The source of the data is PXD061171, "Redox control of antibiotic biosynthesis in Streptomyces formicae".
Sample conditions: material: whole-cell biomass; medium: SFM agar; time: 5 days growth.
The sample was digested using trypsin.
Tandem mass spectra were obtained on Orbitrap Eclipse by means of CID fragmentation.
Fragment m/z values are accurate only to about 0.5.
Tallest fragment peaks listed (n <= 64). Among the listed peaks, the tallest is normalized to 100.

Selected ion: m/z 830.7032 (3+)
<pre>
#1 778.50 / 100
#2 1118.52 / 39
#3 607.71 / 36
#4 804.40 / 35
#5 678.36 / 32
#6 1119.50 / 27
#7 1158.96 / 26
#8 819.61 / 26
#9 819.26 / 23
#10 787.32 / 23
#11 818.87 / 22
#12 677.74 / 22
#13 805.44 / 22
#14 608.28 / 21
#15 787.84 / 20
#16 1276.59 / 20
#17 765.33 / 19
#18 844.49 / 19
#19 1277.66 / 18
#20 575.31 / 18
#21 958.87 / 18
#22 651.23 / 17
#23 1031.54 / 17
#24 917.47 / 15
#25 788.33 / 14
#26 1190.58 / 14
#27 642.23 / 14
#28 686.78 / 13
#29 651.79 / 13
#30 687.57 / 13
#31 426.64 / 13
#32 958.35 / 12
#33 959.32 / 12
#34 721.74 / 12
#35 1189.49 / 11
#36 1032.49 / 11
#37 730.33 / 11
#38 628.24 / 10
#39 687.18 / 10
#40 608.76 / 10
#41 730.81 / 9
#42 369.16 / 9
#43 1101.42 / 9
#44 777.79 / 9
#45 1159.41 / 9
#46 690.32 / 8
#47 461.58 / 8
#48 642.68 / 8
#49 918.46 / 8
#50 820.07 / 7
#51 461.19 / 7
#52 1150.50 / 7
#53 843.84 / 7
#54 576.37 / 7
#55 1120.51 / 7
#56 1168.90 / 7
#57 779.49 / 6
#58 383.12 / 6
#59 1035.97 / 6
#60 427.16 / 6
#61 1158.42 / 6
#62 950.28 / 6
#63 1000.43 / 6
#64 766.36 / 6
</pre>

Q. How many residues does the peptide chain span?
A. Residues: 19.

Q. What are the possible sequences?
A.
* (tmtpro)-C(cam)YHSSC(cam)DSASNINDTALDR [secure]

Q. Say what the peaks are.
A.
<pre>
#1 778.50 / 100 [b11-H2O++]
#2 1118.52 / 39 [y10]
#3 607.71 / 36 [b7++]
#4 804.40 / 35 [y7]
#5 678.36 / 32 [?]
#6 1119.50 / 27 [y10 13C]
#7 1158.96 / 26 [b18++]
#8 819.61 / 26 [?]
#9 819.26 / 23 [?]
#10 787.32 / 23 [b11++ or y7-NH3]
#11 818.87 / 22 [?]
#12 677.74 / 22 [b9-H2O++]
#13 805.44 / 22 [y7 13C]
#14 608.28 / 21 [?]
#15 787.84 / 20 [?]
#16 1276.59 / 20 [y12]
#17 765.33 / 19 [b3]
#18 844.49 / 19 [?]
#19 1277.66 / 18 [y12 13C]
#20 575.31 / 18 [y5]
#21 958.87 / 18 [b14++]
#22 651.23 / 17 [b8++]
#23 1031.54 / 17 [y9]
#24 917.47 / 15 [y8]
#25 788.33 / 14 [?]
#26 1190.58 / 14 [?]
#27 642.23 / 14 [?]
#28 686.78 / 13 [b9++]
#29 651.79 / 13 [?]
#30 687.57 / 13 [?]
#31 426.64 / 13 [b4++]
#32 958.35 / 12 [?]
#33 959.32 / 12 [?]
#34 721.74 / 12 [?]
#35 1189.49 / 11 [y11]
#36 1032.49 / 11 [y9 13C]
#37 730.33 / 11 [b10++]
#38 628.24 / 10 [b2]
#39 687.18 / 10 [?]
#40 608.76 / 10 [?]
#41 730.81 / 9 [?]
#42 369.16 / 9 [?]
#43 1101.42 / 9 [?]
#44 777.79 / 9 [?]
#45 1159.41 / 9 [?]
#46 690.32 / 8 [y6]
#47 461.58 / 8 [?]
#48 642.68 / 8 [?]
#49 918.46 / 8 [y8 13C]
#50 820.07 / 7 [?]
#51 461.19 / 7 [?]
#52 1150.50 / 7 [?]
#53 843.84 / 7 [b12++]
#54 576.37 / 7 [y5 13C]
#55 1120.51 / 7 [?]
#56 1168.90 / 7 [?]
#57 779.49 / 6 [?]
#58 383.12 / 6 [b3++]
#59 1035.97 / 6 [?]
#60 427.16 / 6 [?]
#61 1158.42 / 6 [?]
#62 950.28 / 6 [?]
#63 1000.43 / 6 [?]
#64 766.36 / 6 [b3 13C]
</pre>

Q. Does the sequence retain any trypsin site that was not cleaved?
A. Zero missed sites.

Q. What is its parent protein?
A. Aminopeptidase Y (Arg, Lys, Leu preference) (KY5_6276c, A0A291QII5), residues 289 to 307.

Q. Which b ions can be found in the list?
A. b2, b3, b4, b7, b8, b9, b10, b12, b14 and b18.

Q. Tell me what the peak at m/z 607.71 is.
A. m/z 607.71 is labelled b7++, which refers to the first 7 residues (CYHSSCD), charge 2+.